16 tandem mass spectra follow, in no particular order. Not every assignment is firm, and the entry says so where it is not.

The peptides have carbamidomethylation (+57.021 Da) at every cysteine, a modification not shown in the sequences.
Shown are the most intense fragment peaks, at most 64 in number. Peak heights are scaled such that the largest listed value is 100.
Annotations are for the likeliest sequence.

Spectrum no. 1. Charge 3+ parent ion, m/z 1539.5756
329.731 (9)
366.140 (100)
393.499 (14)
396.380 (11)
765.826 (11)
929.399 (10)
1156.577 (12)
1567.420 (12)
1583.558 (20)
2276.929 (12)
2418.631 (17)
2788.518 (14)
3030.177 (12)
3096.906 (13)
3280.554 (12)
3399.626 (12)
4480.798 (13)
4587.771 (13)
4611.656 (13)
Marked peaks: nothing assigned
Best hit: no confident match
Measured neutral mass: 4615.705 Da

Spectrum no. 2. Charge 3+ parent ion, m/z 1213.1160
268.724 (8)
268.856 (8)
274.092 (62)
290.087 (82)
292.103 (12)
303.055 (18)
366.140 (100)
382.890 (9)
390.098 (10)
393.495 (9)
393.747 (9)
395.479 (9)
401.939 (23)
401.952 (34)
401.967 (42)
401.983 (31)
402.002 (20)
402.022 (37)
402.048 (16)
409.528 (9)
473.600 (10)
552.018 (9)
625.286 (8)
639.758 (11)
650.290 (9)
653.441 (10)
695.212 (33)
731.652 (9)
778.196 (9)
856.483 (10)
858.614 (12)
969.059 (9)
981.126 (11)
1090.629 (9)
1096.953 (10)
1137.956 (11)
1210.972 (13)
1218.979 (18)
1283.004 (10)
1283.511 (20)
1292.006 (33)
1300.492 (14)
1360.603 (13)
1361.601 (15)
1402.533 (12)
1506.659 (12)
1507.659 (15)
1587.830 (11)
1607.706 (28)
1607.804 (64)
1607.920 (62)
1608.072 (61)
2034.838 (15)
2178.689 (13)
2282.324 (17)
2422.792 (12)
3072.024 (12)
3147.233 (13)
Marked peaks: nothing assigned
Best hit: unassigned
Measured neutral mass: 3636.326 Da

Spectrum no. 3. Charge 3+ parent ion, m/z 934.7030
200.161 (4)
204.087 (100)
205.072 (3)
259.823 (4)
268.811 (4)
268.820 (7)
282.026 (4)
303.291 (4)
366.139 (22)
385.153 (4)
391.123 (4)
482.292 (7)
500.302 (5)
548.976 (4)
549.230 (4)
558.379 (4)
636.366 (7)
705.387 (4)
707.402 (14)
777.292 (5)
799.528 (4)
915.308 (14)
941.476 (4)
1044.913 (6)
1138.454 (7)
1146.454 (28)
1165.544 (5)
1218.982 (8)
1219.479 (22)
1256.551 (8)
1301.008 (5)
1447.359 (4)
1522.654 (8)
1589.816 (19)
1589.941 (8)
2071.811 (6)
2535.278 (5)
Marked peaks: nothing assigned
Best hit: not identified
Measured neutral mass: 2801.087 Da

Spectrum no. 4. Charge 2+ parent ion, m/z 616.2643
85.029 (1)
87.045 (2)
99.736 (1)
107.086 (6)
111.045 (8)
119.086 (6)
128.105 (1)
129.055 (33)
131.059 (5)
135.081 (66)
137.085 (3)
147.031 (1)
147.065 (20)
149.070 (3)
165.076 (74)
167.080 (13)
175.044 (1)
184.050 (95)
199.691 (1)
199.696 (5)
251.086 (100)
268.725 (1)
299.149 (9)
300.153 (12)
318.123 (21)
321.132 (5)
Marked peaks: nothing assigned
Best hit: unassigned
Measured neutral mass: 1230.514 Da

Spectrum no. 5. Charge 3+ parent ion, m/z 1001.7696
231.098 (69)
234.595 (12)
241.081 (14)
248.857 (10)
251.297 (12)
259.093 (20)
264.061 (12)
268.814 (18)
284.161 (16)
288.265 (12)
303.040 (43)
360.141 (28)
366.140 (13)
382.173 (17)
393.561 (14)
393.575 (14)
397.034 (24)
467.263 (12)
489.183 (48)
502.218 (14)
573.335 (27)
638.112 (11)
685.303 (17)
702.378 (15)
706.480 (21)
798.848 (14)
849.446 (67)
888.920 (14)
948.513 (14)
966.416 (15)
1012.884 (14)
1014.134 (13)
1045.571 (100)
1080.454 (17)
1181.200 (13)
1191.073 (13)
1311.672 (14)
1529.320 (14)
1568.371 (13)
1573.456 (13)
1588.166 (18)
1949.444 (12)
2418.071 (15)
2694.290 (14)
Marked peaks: y5 = 573.335; y6 +E = 702.378; y7 +F = 849.446; y8 +V = 948.513; y9 +P = 1045.571; y22 = 2418.071; b2 +TE = 231.098; b3 +E = 360.141; b4 +E = 489.183; b6 +PV = 685.303; int. EE-H2O = 241.081; int. EE = 259.093; int. PVS = 284.161
Best hit: TEEEPVSGSSGSWDQS(ph)SQPVFENVNVK, probability 0.35 or TEEEPVSGSSGSWDQSS(ph)QPVFENVNVK, probability 0.30 or TEEEPVSGSSGS(ph)WDQSSQPVFENVNVK, probability 0.05 or TEEEPVSGS(ph)SGSWDQSSQPVFENVNVK, probability 0.05
The site of the modification is ambiguous.
Measured neutral mass: 3002.287 Da

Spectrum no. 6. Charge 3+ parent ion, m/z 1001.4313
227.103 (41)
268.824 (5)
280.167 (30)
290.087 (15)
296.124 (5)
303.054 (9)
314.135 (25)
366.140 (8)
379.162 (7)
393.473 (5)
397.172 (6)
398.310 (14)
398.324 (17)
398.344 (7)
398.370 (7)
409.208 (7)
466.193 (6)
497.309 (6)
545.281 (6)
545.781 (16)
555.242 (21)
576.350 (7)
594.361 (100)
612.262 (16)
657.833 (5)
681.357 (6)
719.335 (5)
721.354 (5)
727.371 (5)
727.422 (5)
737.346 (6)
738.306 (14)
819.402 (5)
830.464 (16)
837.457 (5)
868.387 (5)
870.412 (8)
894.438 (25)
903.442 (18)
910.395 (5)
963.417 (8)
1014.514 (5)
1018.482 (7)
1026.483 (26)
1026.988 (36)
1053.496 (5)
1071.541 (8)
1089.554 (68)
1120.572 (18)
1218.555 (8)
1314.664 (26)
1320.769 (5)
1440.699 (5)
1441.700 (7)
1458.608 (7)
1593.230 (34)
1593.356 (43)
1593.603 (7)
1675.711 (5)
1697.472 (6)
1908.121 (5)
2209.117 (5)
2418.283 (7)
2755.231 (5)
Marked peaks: y5 = 497.309; y6 +P = 594.361; y10 = 1089.554; y10 2+ = 545.281; y12 +PQ = 1314.664; y12 2+ = 657.833; y10-H2O = 1071.541; y14-H3PO4 = 1440.699; y17-H3PO4 2+ = 870.412; y17-H2O 2+ = 910.395; y21-H3PO4 2+ = 1026.483; b3-H3PO4 = 280.167; b4-H3PO4 = 409.208; int. PES-H2O = 296.124; int. PES = 314.135; y21-H3PO4 2+ isotope = 1026.988; y14-H3PO4 isotope = 1441.700
Best hit: S(ph)LPESTSAPASGPSDGS(ph)PQPCTHPPGPVK, probability 0.45 or SLPESTS(ph)APASGPSDGS(ph)PQPCTHPPGPVK, probability 0.15 or SLPES(ph)TSAPASGPSDGS(ph)PQPCTHPPGPVK, probability 0.10 or SLPEST(ph)SAPASGPSDGS(ph)PQPCTHPPGPVK, probability 0.05
The site of the modification is ambiguous.
Measured neutral mass: 3001.272 Da

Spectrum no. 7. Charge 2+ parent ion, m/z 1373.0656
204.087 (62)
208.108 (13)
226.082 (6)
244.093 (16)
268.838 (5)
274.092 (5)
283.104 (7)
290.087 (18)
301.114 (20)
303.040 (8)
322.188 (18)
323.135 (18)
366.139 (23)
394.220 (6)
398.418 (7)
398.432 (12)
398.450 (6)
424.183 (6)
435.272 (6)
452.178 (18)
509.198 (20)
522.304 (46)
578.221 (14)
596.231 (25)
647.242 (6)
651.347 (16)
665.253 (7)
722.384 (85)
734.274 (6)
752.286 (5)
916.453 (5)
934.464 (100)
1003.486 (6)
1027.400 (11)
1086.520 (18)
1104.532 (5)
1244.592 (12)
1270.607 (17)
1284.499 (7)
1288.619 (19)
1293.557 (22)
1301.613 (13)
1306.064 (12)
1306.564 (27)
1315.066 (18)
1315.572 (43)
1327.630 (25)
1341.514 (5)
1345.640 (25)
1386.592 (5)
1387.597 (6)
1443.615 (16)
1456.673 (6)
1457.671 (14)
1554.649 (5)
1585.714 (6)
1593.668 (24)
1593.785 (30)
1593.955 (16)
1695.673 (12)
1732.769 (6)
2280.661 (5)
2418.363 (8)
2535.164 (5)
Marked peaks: y2 +FR = 322.188; y3 +L = 435.272; y4 +S = 522.304; y5 +E = 651.347; y6 +A = 722.384; y8 +PD = 934.464; y12 = 1386.592; y13 +G = 1443.615; y8-H2O = 916.453; y9-H3PO4 = 1003.486; y10-H3PO4 = 1104.532; y12-H3PO4 = 1288.619; y13-H3PO4 = 1345.640; y14-H2O = 1554.649; y16-H3PO4 = 1732.769; b2-H2O = 208.108; b3-NH3 = 323.135; b4-NH3 = 452.178; b5-NH3 = 509.198; b6-NH3 = 596.231; b10-NH3 = 1027.400; b12-H2O = 1284.499; b13-H2O = 1341.514; int. NE-H2O = 226.082; int. NE = 244.093; int. NEG-H2O = 283.104; int. NEG = 301.114; y12 isotope = 1387.597
Best hit: QPNEGSSSQEEEGPSTS(ph)PDAESLFR, probability 0.90
Share of listed intensity explained: 50%
Measured neutral mass: 2744.117 Da

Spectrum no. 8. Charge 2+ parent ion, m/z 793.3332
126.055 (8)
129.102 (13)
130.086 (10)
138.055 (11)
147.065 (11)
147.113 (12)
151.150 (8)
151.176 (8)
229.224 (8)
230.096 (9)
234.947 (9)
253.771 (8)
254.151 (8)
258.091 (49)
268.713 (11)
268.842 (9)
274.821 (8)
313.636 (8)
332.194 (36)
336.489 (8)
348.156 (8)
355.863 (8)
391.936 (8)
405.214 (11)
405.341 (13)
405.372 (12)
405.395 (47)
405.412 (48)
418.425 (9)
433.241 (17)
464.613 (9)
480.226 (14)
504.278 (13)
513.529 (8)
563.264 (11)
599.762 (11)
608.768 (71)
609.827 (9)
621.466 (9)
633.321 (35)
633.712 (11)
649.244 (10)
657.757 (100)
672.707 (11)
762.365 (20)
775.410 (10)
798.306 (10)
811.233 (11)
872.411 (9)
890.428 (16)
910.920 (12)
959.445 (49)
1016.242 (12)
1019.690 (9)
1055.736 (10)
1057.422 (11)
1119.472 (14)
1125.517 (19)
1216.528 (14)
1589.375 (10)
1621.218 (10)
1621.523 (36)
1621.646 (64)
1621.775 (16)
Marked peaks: y1 +K = 147.113; y4 +GGA = 332.194; y5 +T = 433.241; y6 +A = 504.278; y7 +E = 633.321; y8 +E = 762.365; y9 +Q = 890.428; y10 +S(ph) = 1057.422; y12 2+ +PC = 657.757; y1-H2O = 129.102; y1-NH3 = 130.086; y9-H2O = 872.411; y10-H3PO4 = 959.445; y10-H3PO4 2+ = 480.226; y11-H3PO4 = 1119.472; y12-H3PO4 = 1216.528; y12-H3PO4 2+ = 608.768; y12-NH3 2+ = 649.244; b3-H2O = 254.151; int. PC-CO = 230.096; int. PC = 258.091; int. PCS(ph)QEE = 811.233
Best hit: ASLPCS(ph)QEEATGGAK, probability 0.99
Share of listed intensity explained: 49%
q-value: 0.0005
Measured neutral mass: 1584.652 Da

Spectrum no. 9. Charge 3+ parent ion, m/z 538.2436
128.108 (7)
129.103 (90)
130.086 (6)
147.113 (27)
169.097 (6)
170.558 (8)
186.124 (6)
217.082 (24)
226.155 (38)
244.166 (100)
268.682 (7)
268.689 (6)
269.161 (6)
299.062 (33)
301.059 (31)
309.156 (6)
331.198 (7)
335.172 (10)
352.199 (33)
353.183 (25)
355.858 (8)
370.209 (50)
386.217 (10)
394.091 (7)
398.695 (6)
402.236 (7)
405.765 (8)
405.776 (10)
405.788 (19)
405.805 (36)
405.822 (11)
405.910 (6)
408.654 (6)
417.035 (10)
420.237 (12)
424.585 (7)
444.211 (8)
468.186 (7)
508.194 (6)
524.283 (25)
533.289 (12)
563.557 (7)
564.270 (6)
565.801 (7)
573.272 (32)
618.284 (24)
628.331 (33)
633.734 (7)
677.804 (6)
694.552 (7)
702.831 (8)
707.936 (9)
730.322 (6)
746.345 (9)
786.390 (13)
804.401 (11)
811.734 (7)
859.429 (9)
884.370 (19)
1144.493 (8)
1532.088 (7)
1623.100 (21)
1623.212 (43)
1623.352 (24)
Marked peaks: y1 +K = 147.113; y2 +P = 244.166; y3 +S = 331.198; y4 +A = 402.236; y6 +PE = 628.331; y10 2+ = 573.272; b2 +KG = 186.124; b4 +TT(ph) = 468.186; y1-H2O = 129.103; y1-NH3 = 130.086; y2-H2O = 226.155; y10-H3PO4 2+ = 524.283; y10-H2O 2+ = 564.270; b2-NH3 = 169.097; b3-H2O = 269.161; b4-H3PO4 = 370.209; b8-H3PO4 2+ = 444.211
Best hit: KGTT(ph)PPRS(ph)PEASPK, probability 0.50 or KGT(ph)TPPRS(ph)PEASPK, probability 0.45
The site of the modification is ambiguous.
Measured neutral mass: 1611.709 Da

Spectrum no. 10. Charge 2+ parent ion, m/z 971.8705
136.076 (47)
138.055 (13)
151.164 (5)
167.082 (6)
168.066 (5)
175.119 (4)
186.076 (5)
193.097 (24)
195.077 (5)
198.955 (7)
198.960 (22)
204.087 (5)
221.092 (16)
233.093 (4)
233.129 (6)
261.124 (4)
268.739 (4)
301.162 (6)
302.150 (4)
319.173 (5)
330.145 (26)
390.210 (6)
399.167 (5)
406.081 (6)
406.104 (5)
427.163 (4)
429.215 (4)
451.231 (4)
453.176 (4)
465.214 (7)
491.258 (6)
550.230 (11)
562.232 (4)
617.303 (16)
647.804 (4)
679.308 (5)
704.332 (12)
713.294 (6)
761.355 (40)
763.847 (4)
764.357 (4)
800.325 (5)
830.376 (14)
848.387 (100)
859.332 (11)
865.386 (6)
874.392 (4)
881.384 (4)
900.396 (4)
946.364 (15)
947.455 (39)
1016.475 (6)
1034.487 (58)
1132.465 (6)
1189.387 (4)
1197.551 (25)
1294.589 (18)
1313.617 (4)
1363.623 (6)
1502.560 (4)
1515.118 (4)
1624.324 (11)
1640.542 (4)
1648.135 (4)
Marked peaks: y1 +R = 175.119; y3 +GS = 319.173; y4 +A = 390.210; y5 +T = 491.258; y9 = 859.332; y10 +S = 946.364; y12 +SV = 1132.465; b2 +GY = 221.092; y3-H2O = 301.162; y3-NH3 = 302.150; y7-H3PO4 = 617.303; y8-H3PO4 = 704.332; y9-H3PO4 = 761.355; y10-H3PO4 = 848.387; y11-H3PO4 = 947.455; y12-H3PO4 = 1034.487; y13-H3PO4 = 1197.551; y14-H3PO4 2+ = 647.804; b4-H3PO4 = 453.176; b5-H3PO4 = 550.230; b6-H3PO4 = 713.294; b7-H3PO4 = 800.325; a2 = 193.097; int. PY-CO = 233.129; int. PY = 261.124; immonium Y = 136.076
Best hit: GYYS(ph)PYSVSGSGS(ph)TAGSR, probability 0.95
Share of listed intensity explained: 65%
Measured neutral mass: 1941.726 Da

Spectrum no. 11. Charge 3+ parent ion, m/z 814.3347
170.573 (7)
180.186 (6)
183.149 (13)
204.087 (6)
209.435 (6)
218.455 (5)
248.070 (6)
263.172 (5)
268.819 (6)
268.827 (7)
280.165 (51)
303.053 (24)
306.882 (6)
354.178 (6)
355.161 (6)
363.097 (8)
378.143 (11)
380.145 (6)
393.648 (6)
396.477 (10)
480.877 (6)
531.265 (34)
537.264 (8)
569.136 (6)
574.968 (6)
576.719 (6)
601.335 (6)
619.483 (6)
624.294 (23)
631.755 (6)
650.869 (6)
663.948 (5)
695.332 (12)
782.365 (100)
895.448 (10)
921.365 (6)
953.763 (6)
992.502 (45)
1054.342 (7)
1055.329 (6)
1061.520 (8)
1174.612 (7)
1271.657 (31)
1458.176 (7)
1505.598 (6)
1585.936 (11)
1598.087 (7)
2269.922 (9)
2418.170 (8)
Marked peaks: y5 = 537.264; y6 +S = 624.294; y7 +A = 695.332; y8 +S = 782.365; y9 +I = 895.448; y10 +P = 992.502; b2 +CS = 248.070; b3 +D = 363.097; y11-H3PO4 = 1061.520; y11-H3PO4 2+ = 531.265; y12-H3PO4 = 1174.612; y13-H3PO4 = 1271.657; b9-H2O = 1054.342; b9-NH3 = 1055.329; int. PLS(ph) = 378.143; int. SYE = 380.145
Best hit: CSDNSSYEEPLS(ph)PISASSSTSR, probability 0.99
Share of listed intensity explained: 53%
Measured neutral mass: 2439.982 Da

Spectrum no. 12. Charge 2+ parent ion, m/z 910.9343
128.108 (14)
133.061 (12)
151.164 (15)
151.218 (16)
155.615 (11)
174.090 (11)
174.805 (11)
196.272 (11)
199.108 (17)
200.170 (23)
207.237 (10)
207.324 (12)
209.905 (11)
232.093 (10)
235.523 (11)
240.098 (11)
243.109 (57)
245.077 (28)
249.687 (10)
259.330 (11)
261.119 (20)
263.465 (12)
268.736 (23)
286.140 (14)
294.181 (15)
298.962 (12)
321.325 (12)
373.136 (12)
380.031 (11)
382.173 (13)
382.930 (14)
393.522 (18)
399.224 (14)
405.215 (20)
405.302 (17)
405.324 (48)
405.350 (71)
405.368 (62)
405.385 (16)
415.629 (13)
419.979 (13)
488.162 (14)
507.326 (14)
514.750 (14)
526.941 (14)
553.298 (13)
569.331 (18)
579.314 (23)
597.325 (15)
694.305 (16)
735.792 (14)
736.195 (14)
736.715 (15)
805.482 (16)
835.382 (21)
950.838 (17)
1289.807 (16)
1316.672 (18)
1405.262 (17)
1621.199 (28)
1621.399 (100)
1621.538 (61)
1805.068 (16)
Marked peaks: y1 +N = 133.061; y2 +Q = 261.119; b3 +SPT = 286.140; b6 +PTL = 597.325; b13 = 1316.672; y2-H2O = 243.109; y3-NH3 = 373.136; y4-NH3 = 488.162; b6-H2O = 579.314; a6 = 569.331
Best hit: SPTPTLPLSTSSFDEQN, probability 0.90
Share of listed intensity explained: 16%
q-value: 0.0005
Measured neutral mass: 1819.854 Da

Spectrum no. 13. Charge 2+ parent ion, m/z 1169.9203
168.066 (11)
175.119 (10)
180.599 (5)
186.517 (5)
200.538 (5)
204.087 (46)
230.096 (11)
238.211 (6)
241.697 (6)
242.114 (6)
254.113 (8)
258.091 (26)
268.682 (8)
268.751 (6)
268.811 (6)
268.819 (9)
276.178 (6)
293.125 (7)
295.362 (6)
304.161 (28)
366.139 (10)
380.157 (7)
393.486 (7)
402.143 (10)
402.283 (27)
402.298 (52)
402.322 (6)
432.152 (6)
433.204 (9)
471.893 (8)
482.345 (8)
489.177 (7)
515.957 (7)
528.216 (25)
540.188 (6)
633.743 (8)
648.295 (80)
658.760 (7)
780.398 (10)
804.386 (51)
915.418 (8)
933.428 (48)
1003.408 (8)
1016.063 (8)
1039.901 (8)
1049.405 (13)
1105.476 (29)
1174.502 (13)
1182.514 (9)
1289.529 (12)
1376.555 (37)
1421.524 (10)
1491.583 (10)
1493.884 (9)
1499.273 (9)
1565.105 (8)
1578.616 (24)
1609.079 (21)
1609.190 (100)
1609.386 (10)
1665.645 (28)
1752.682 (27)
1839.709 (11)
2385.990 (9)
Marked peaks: y1 +R = 175.119; y2 +E = 304.161; y3 +E = 433.204; y5 +SQ = 648.295; y7 +GV = 804.386; y8 +E = 933.428; y10 +GD = 1105.476; b3 +SGP = 242.114; b4 +C = 402.143; b5 +S = 489.177; y8-H2O = 915.418; y11-H3PO4 = 1174.502; y12-H3PO4 = 1289.529; y13-H3PO4 = 1376.555; y14-H3PO4 = 1491.583; y15-H3PO4 = 1578.616; y16-H3PO4 = 1665.645; y17-H3PO4 = 1752.682; y18-H3PO4 = 1839.709; int. PC-CO = 230.096; int. PC = 258.091; int. PCSS = 432.152
Best hit: SGPCSSSSDSDS(ph)GDEGVSQEER, probability 0.98
Share of listed intensity explained: 47%
Measured neutral mass: 2337.826 Da

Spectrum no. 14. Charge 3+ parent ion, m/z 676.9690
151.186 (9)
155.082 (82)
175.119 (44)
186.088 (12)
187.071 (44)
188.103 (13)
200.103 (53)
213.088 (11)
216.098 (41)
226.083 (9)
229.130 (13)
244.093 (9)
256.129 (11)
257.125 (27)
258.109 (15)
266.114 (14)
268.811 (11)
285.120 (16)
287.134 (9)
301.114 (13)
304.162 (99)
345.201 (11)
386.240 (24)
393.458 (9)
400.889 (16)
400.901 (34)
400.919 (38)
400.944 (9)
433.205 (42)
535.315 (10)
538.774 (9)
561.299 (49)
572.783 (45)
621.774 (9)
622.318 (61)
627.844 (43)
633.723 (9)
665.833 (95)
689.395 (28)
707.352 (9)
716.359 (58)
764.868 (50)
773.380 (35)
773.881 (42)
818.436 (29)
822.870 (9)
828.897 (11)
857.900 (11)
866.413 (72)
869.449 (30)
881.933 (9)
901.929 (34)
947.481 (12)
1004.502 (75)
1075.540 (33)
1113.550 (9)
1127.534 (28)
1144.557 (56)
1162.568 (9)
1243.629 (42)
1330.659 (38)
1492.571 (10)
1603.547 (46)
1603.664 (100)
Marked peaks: y1 +R = 175.119; y2 +E = 304.162; y3 +E = 433.205; y4 +K = 561.299; y5 +K = 689.395; y5 2+ = 345.201; y6 +E = 818.436; y7 +E = 947.481; y8 +G = 1004.502; y9 +A = 1075.540; y10 2+ +S(ph) = 621.774; b3 +GAA = 200.103; b4 +G = 257.125; y2-NH3 = 287.134; y10-H3PO4 = 1144.557; y10-H3PO4 2+ = 572.783; y11-H3PO4 = 1243.629; y11-H3PO4 2+ = 622.318; y12-H3PO4 = 1330.659; y12-H3PO4 2+ = 665.833; y13-H3PO4 2+ = 716.359; y14-H3PO4 2+ = 773.380; y16-H3PO4 2+ = 866.413; y17-H3PO4 2+ = 901.929; a4 = 229.130; int. GE = 187.071; int. NT-CO = 188.103; int. NT = 216.098; int. EN-H2O = 226.083; int. EN = 244.093; int. AGE = 258.109; int. GEN = 301.114; int. EKK = 386.240; y14-H3PO4 2+ isotope = 773.881
Best hit: GAAGENTSVS(ph)AGEEKKEER, probability 0.99
Share of listed intensity explained: 66%
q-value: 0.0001
Measured neutral mass: 2027.885 Da

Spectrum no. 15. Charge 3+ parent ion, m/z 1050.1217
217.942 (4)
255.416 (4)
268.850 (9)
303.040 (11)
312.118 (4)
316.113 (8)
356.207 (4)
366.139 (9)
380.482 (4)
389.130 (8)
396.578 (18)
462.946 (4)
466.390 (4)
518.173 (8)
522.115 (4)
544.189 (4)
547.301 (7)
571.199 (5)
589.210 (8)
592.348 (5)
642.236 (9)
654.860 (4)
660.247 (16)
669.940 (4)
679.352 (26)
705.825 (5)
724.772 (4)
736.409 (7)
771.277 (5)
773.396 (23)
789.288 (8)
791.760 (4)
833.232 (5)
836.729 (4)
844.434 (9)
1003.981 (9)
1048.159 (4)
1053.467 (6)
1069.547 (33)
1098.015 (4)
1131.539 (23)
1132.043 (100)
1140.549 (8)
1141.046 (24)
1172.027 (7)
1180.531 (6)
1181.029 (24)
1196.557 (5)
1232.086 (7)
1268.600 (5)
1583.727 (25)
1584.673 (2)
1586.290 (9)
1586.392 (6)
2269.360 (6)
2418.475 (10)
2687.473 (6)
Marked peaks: y4 = 547.301; y6 +PE = 773.396; y7 +A = 844.434; y9 +PQ = 1069.547; y13 = 1583.727; y20 2+ = 1180.531; b4 = 389.130; b5 +E = 518.173; b6 +A = 589.210; b7 +A = 660.247; b8 +E = 789.288; y17-H3PO4 2+ = 1003.981; y20-H3PO4 2+ = 1131.539; b6-H2O = 571.199; b7-H2O = 642.236; b8-H2O = 771.277; int. GEE = 316.113
Best hit: DSGEEAAEPSAPS(ph)RTPQCEPQAPEMLQR, probability 0.45 or DSGEEAAEPSAPSRT(ph)PQCEPQAPEMLQR, probability 0.45
The site of the modification is ambiguous.
Measured neutral mass: 3147.343 Da

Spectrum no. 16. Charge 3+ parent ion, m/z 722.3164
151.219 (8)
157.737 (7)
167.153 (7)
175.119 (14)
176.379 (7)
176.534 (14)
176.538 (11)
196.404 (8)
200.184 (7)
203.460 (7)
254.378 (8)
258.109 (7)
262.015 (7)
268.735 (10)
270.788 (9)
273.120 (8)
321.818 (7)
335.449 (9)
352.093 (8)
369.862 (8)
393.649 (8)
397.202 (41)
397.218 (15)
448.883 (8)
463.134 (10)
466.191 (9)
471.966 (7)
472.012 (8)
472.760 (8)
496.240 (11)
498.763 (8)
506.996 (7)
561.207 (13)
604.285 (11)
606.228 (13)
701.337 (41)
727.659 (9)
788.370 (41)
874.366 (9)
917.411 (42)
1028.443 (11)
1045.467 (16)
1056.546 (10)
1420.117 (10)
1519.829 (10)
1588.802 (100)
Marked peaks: y1 +R = 175.119; y4 +WQD = 604.285; y5 +P = 701.337; y6 +S = 788.370; y7 +E = 917.411; y8 +Q = 1045.467; b5 = 606.228; y2-NH3 = 273.120; y8-NH3 = 1028.443
Best hit: QNS(ph)PVTQDGIQESPWQDR, probability 0.90
Share of listed intensity explained: 30%
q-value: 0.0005
Measured neutral mass: 2163.927 Da

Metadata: The biological material was derived from Homo sapiens. Recorded for this sample: strain: U2OS expressing HA-RelA; material: HA-RelA immunoprecipitate from cell lysate; genotype: stable HA-RelA expression; extract: TiO2 phosphopeptide enrichment; medium: DMEM with 10% fetal bovine serum. For digestion, trypsin was used. Fragmentation: CID; instrument: Q Exactive HF.